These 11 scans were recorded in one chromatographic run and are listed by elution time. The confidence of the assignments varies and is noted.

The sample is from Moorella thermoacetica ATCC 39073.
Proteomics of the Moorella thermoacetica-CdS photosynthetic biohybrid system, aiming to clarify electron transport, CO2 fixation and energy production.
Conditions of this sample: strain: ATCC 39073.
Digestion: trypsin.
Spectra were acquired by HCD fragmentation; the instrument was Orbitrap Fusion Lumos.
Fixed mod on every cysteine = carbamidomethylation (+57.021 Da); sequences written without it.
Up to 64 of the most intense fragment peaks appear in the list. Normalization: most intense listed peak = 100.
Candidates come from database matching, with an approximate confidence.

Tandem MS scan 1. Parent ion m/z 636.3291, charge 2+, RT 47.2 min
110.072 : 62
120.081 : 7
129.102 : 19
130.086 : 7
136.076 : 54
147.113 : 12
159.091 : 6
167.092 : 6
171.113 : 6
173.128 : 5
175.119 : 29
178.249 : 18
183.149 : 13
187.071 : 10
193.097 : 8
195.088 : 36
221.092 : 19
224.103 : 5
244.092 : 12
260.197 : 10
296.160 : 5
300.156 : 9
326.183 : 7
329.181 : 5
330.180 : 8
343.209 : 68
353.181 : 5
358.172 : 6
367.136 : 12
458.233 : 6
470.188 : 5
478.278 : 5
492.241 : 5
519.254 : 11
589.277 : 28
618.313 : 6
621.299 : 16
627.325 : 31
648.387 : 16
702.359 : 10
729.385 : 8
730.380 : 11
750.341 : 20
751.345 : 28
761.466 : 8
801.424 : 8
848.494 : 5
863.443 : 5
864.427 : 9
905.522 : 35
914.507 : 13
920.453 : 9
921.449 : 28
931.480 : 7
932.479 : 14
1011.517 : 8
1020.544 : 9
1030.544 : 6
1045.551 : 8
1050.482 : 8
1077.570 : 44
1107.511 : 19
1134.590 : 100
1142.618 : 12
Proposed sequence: HGGN[Deamidated]GSIGLGFVR - near certain
Peaks accounted for: 175.119: y1, 478.278: y4, 648.387: y6, 761.466: y7, 848.494: y8, 905.522: y9, 1020.544: y10, 1077.570: y11, 1134.590: y12, 195.088: b2, 367.136: b4, 167.092: a2, 627.325: precursor-H2O++, 110.072: imm H, 120.081: imm F

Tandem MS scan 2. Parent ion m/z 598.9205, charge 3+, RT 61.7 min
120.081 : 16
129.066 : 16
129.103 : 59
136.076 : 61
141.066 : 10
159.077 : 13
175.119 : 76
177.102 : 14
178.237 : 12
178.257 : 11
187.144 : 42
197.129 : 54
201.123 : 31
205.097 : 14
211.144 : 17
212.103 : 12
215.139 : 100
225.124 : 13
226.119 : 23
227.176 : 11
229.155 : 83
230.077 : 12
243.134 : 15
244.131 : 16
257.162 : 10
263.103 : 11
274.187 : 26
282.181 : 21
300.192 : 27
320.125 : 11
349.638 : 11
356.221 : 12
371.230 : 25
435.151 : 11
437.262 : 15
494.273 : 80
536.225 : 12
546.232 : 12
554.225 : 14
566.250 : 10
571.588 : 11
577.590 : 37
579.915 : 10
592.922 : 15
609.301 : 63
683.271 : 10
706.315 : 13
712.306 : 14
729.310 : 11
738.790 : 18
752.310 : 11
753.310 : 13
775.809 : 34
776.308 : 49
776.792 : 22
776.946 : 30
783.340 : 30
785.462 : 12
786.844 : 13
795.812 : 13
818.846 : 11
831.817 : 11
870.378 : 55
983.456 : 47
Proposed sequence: GTATTVEVVEGM[Oxidation]EFDR, carrying a calcium ion in place of two protons (+37.947 Da) at an undetermined site - toss-up
Peaks accounted for: 175.119: y1, 818.846: y14++, 546.232: y14+++, 579.915: y15+++, 159.077: b2, 706.315: y6-CH4SO, 752.310: y6-H2O, 786.844: y14-CH4SO++, 141.066: b2-H2O, 212.103: b3-H2O, 577.590: precursor-CH4SO+++, 592.922: precursor-H2O+++, 120.081: imm F

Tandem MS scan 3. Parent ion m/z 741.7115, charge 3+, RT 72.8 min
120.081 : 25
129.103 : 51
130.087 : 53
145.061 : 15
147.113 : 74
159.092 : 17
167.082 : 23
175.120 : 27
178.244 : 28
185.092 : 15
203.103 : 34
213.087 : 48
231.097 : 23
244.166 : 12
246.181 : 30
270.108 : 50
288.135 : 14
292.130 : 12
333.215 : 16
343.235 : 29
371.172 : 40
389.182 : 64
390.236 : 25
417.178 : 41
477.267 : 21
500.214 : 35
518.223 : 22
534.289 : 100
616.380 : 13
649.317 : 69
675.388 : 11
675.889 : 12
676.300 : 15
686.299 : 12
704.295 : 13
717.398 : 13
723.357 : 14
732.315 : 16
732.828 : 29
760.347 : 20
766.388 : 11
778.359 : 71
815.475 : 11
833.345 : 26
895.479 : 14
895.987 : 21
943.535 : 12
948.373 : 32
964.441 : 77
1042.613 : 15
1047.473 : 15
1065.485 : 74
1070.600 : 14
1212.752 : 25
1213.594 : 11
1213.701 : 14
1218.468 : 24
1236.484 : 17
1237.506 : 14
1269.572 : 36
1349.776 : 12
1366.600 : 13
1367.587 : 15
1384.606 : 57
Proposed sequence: TETTPDDIHGIVQAQGVLTAR with an M+1 precursor - toss-up
Peaks accounted for: 175.120: y1, 616.380: y6, 815.475: y8, 943.535: y9, 1042.613: y10, 1349.776: y13, 675.388: y13++, 895.479: y17++, 231.097: b2, 213.087: b2-H2O, 203.103: a2, 675.889: y13++ 13C, 895.987: y17++ 13C

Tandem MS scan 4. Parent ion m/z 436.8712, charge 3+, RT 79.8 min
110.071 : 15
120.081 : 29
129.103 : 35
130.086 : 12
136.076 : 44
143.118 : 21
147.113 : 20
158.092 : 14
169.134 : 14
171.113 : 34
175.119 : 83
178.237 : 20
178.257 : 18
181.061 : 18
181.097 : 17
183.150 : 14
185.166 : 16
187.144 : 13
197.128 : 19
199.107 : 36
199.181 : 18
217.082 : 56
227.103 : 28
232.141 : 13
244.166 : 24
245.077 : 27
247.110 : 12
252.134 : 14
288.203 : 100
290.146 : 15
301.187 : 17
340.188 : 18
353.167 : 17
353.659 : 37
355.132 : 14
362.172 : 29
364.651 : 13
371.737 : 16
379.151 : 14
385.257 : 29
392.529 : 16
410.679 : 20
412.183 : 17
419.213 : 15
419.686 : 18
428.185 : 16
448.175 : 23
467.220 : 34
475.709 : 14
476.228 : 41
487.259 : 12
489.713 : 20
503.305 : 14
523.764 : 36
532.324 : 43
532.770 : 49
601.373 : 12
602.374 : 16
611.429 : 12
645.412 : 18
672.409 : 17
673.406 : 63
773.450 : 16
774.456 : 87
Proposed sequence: DELLDGVDLGPK, carrying a calcium ion in place of two protons (+37.947 Da) at an undetermined site - very likely
Peaks accounted for: 147.113: y1, 244.166: y2, 301.187: y3, 419.686: y8++, 476.228: y9++, 532.770: y10++, 245.077: b2, 129.103: y1-H2O, 130.086: y1-NH3, 410.679: y8-H2O++, 467.220: y9-H2O++, 523.764: y10-H2O++, 217.082: a2

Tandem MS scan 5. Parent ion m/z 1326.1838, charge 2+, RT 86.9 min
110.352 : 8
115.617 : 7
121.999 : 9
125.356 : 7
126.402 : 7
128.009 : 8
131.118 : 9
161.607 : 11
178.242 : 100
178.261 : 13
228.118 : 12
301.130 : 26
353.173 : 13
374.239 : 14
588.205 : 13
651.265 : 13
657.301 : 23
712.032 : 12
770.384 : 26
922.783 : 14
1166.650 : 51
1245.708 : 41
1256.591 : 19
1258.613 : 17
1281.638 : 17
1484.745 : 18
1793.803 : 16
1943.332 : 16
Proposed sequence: HYENLLQTDAAINPGNSGGPLLNLK with an M+2 precursor - toss-up; else HYENLLQTDAAIN[Deamidated]PGNSGGPLLNLK with an M+1 precursor - long shot
Peaks accounted for (first sequence): 374.239: y3, 1166.650: y12, 301.130: b2, 657.301: b5, 770.384: b6, 1256.591: b11

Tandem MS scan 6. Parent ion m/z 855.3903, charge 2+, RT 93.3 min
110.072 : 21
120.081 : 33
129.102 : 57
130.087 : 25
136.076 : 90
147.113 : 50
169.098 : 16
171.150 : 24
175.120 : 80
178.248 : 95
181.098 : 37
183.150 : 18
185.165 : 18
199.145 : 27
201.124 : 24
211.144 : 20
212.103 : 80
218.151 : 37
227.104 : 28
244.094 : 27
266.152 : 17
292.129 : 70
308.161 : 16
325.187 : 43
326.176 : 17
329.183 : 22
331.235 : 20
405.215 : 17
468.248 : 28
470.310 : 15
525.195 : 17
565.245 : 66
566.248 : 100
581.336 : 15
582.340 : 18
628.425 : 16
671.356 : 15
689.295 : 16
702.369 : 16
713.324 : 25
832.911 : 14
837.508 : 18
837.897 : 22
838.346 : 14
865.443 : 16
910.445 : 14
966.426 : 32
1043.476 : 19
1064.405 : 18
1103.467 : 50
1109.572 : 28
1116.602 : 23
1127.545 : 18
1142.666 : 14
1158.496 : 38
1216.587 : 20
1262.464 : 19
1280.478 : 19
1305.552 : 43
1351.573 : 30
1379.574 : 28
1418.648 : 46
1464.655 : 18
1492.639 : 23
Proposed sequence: YQLFDMEDESVLAK plus a sodium ion in place of a proton (+21.982 Da), site not determined - very likely
Peaks accounted for: 147.113: y1, 218.151: y2, 331.235: y3, 1158.496: y10, 1305.552: y11, 1418.648: y12, 292.129: b2, 405.215: b3, 689.295: b5, 1064.405: b8, 1280.478: b10, 1492.639: b12, 129.102: y1-H2O, 130.087: y1-NH3, 201.124: y2-NH3, 1262.464: b10-H2O, 120.081: imm F, 136.076: imm Y

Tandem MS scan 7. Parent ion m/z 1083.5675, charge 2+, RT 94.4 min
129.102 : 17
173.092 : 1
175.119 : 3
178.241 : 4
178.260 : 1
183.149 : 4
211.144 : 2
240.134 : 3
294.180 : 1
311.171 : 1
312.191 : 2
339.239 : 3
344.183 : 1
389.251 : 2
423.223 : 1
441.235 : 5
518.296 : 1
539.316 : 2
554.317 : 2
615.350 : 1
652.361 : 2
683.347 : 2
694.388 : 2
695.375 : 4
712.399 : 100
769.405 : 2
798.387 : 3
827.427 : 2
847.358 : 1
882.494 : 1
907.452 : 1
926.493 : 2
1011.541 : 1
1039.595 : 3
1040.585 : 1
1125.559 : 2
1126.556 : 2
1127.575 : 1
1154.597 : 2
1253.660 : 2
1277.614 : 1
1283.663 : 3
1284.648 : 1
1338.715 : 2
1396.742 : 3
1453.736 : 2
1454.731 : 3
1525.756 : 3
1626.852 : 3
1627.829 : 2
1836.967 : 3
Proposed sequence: AEKPITELEDLVDPPETLR with an M+1 precursor - near certain
Peaks accounted for: 175.119: y1, 389.251: y3, 518.296: y4, 615.350: y5, 712.399: y6, 827.427: y7, 926.493: y8, 1039.595: y9, 1154.597: y10, 1283.663: y11, 1396.742: y12, 1525.756: y13, 1626.852: y14, 1836.967: y16, 539.316: b5, 769.405: b7, 882.494: b8, 1011.541: b9, 1126.556: b10, 1338.715: b12, 1453.736: b13, 694.388: y6-H2O, 695.375: y6-NH3, 311.171: b3-H2O, 173.092: a2, 183.149: internal-PI-CO, 211.144: internal-PI, 294.180: internal-PIT-H2O, 312.191: internal-PIT, 339.239: internal-KPI, 344.183: internal-ITE, 441.235: internal-PITE, 554.317: internal-PITEL, 1454.731: b13 13C

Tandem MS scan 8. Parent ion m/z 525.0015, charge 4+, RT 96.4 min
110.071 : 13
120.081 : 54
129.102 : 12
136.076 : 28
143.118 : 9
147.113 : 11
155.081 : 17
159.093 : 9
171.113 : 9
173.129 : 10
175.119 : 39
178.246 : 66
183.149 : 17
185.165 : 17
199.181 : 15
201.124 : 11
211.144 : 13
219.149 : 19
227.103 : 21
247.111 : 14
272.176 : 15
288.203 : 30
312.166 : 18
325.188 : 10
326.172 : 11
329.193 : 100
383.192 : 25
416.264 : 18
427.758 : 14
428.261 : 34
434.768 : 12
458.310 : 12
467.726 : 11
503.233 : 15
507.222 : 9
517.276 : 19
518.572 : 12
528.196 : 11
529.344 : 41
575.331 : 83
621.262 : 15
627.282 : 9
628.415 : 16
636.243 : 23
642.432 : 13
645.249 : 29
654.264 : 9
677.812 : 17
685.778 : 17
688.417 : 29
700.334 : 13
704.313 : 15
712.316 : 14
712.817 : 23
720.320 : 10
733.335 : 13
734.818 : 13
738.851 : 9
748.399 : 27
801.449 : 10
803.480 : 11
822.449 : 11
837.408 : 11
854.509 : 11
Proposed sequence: KNGAMLQIIDEDTLNDLR plus a calcium ion in place of two protons (+37.947 Da), site not determined - long shot
Peaks accounted for: 175.119: y1, 288.203: y2, 517.276: y4, 507.222: y8++, 621.262: y10++, 677.812: y11++, 733.335: y12-NH3++, 272.176: a3

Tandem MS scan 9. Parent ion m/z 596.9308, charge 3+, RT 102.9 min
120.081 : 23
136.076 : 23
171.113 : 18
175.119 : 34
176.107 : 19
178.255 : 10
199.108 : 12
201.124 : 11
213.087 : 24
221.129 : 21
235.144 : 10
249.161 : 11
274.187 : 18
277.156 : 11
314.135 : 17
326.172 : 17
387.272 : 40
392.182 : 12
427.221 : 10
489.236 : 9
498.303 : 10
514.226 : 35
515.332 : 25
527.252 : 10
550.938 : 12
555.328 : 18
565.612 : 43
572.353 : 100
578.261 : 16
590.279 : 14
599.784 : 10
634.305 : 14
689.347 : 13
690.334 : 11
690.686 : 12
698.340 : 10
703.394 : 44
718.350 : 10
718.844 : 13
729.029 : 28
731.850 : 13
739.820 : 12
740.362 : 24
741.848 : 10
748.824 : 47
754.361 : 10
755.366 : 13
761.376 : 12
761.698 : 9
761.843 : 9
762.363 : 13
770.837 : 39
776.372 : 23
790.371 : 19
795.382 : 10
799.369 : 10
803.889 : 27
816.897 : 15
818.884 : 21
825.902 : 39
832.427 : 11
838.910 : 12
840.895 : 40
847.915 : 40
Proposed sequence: no reliable match

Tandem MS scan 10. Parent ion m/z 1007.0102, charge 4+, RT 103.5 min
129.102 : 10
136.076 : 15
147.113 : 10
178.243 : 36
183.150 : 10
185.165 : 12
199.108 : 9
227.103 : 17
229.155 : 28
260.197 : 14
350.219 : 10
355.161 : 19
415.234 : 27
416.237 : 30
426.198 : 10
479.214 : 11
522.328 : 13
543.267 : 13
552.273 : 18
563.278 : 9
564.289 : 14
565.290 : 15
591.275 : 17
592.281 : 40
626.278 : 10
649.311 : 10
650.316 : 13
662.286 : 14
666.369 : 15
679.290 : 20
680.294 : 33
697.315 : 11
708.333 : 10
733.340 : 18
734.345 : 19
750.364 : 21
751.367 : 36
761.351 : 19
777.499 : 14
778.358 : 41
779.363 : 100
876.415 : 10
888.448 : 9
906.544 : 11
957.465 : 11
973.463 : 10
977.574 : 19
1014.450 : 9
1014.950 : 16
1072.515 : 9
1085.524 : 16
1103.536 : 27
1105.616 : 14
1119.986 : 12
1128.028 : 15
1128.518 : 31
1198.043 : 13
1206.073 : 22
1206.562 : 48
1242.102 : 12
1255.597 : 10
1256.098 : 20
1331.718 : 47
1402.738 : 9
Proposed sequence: LVHTHWNSQPLGNYDQDLNVGVIAPEQAEAALYVLK, carrying a sodium ion in place of a proton (+21.982 Da) at an undetermined site - toss-up
Peaks accounted for: 147.113: y1, 260.197: y2, 522.328: y4, 777.499: y7, 906.544: y8, 977.574: y9, 1105.616: y10, 1331.718: y12, 666.369: y12++, 1402.738: y13, 350.219: b3, 888.448: b7, 1103.536: b9, 552.273: b9++, 1014.450: b17++, 1128.028: b19++, 1206.073: b21++, 1255.597: b22++, 129.102: y1-H2O, 957.465: b8-H2O, 1085.524: b9-H2O, 543.267: b9-H2O++, 592.281: b10-NH3++, 185.165: a2, 355.161: internal-PEQ, 426.198: internal-APEQ, 626.278: internal-PEQAEA, 136.076: imm Y, 1014.950: b17++ 13C, 1256.098: b22++ 13C

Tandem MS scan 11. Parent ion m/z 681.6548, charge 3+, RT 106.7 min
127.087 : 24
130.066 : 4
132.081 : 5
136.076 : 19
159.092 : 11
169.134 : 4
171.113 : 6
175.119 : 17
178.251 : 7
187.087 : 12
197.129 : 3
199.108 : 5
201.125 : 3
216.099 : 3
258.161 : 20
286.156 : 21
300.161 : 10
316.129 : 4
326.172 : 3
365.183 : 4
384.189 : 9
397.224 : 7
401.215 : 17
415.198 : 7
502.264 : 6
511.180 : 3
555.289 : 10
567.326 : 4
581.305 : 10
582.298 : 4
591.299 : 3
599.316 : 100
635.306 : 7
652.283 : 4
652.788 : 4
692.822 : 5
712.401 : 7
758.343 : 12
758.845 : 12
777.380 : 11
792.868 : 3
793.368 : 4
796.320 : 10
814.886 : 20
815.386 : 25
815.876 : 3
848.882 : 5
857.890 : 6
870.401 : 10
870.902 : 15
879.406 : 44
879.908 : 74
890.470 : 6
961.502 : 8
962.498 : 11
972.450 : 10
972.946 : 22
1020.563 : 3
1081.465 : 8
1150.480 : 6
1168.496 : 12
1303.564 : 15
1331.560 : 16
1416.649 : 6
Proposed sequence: VWELMDAVDSYIPTPER + a sodium ion in place of a proton (+21.982 Da) (site open) - very likely
Species: Moorella thermoacetica
Peaks accounted for: 175.119: y1, 401.215: y3, 502.264: y4, 599.316: y5, 300.161: y5++, 712.401: y6, 962.498: y8, 692.822: y12++, 758.343: y13++, 814.886: y14++, 879.406: y15++, 972.450: y16++, 286.156: b2, 415.198: b3, 1081.465: b9, 1168.496: b10, 1331.560: b11, 384.189: y3-NH3, 581.305: y5-H2O, 870.401: y15-H2O++, 1150.480: b10-H2O, 258.161: a2, 1303.564: a11, 171.113: internal-AV, 199.108: internal-PT, 316.129: internal-WE, 511.180: internal-ELMD[Cation:Na], 136.076: imm Y, 159.092: imm W, 758.845: y13++ 13C, 815.386: y14++ 13C, 870.902: y15-H2O++ 13C, 879.908: y15++ 13C, 972.946: y16++ 13C